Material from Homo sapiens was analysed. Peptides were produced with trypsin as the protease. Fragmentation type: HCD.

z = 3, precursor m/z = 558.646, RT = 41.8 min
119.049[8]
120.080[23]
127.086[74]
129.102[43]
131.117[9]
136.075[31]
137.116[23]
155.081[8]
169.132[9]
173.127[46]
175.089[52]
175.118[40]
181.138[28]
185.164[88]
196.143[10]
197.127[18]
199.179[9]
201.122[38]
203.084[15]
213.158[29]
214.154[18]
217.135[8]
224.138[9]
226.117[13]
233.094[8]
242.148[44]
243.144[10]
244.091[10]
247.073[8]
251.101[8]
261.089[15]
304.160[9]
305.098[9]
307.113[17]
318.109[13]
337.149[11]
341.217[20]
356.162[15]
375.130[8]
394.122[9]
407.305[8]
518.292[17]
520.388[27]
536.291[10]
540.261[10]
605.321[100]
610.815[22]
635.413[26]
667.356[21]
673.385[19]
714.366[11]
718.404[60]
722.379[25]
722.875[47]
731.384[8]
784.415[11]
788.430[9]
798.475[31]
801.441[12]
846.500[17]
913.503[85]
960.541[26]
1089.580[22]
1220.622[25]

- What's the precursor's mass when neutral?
  First m/z − 1.00728, then × 3: 1672.916 Da.

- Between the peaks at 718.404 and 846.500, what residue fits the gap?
  Gap 128.096: lysine (K), residue mass 128.095.

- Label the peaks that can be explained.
  175.118 -> y1 +R; 304.160 -> y2 +E; 518.292 -> y4 +TI; 605.321 -> y5 +S; 718.404 -> y6 +I; 846.500 -> y7 +K; 960.541 -> y8 +N; 1089.580 -> y9 +E; 1220.622 -> y10 +M; 610.815 -> y10^2; 667.356 -> y11^2 +L; 731.384 -> y12^2 +Q; 213.158 -> b2 +VL; 341.217 -> b3 +Q; 536.291 -> y9-H2O^2; 722.379 -> y12-H2O^2; 722.875 -> y12-NH3^2; 185.164 -> a2; 375.130 -> internal MEN

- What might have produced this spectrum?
  VLQLMENKISTIER
Match probability: 0.99
Other possibilities: none found

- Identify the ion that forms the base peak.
  m/z 605.321 represents y5, namely the last 5 residues (STIER), charge 1+.